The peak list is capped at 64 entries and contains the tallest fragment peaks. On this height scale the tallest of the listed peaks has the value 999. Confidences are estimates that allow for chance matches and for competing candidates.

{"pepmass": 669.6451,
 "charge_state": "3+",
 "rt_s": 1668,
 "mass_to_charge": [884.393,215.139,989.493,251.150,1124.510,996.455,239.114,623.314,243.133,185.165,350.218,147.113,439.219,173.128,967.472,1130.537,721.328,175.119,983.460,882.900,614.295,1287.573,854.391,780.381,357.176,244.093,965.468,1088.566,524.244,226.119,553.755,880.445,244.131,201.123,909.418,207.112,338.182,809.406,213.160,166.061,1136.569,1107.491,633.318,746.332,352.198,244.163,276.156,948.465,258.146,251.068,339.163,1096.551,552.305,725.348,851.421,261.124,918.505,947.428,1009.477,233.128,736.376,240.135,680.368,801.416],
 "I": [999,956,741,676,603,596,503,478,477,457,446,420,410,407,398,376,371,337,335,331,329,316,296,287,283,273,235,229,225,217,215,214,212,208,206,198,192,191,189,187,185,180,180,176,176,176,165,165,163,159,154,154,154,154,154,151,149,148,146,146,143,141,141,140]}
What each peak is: y1 147.113, a2 215.139, b2 243.133, y2-H2O 258.146, y2 276.156, y3 439.219, y4 552.305, y9-H2O(2+) 553.755, y5 680.368, y6 809.406, y7 880.445, y14(2+) 882.900, y15(2+) 947.428, y8 1009.477, y9-NH3 1107.491, y9 1124.510, y10 1287.573
Peptide: LESFDKYDEAEQIYEK
Confidence: 99%
Modified residues: none
Chemical formula: C90H131N19O33
Monoisotopic mass: 2005.9157 Da
Intensity explained: 28%
Cleavages seen: 12 of 15
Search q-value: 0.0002
Observed mass: 2005.913 Da
Order not shown by the fragments: S3-K6

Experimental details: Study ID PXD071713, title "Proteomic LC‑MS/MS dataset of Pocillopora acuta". The specimen is from Pocillopora acuta. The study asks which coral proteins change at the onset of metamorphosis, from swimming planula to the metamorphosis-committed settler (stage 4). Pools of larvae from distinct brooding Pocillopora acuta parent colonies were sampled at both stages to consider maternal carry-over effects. The protease used was trypsin. Measured on Q Exactive HF (HCD).